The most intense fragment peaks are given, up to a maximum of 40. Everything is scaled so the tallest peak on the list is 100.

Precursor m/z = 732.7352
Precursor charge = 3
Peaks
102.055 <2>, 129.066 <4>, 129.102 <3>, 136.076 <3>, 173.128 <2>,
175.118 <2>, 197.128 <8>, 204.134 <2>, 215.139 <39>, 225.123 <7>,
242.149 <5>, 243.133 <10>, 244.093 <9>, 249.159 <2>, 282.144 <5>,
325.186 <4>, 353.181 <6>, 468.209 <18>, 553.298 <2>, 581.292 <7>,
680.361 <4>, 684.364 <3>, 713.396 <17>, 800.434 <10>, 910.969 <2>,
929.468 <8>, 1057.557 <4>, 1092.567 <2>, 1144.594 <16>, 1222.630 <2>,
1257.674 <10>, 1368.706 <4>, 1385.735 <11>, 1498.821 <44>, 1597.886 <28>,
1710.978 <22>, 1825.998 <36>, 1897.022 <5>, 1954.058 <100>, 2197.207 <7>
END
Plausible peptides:
#1 EIGADLVLQISKESPQEIAR (prob. 99%)
Modified residues: none; Formula: C95H162N26O33; Monoisotopic mass: 2195.1798 Da; Intensity explained: 90%; Cleavages seen: 13 of 19; Observed mass: 2195.184 Da
Marked peaks: y1+ at 175.118 | y6+ at 713.396 | y8+ at 929.468 | y9+ at 1057.557 | y10+ at 1144.594 | y11+ at 1257.674 | y12+ at 1385.735 | y13+ at 1498.821 | y14+ at 1597.886 | y15+ at 1710.978 | y16+ at 1825.998 | y17+ at 1897.022 | y18+ at 1954.058 | b2+ at 243.133 | y12-NH3+ at 1368.706 | y12-H2O++ at 684.364 | b2-H2O+ at 225.123 | b3-H2O+ at 282.144 | b4-H2O+ at 353.181 | b5-H2O+ at 468.209 | b6-H2O+ at 581.292 | b7-H2O+ at 680.361 | b17-NH3++ at 910.969 | a1+ at 102.055 | a2+ at 215.139 | internal-GA at 129.066 | internal-LQ at 242.149 | internal-GAD at 244.093

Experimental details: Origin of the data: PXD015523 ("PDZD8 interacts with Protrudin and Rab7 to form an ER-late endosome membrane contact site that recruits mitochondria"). Sample species: Homo sapiens. Conditions of this sample: strain: HCT116; material: cells; treatment: DSP crosslinking; extract: immunoprecipitation, on-bead tryptic digest. The proteins underwent trypsin digestion. Spectrometer: Q Exactive Plus. Fragment peaks have been charge-reduced to 1+ wherever their charge could be determined.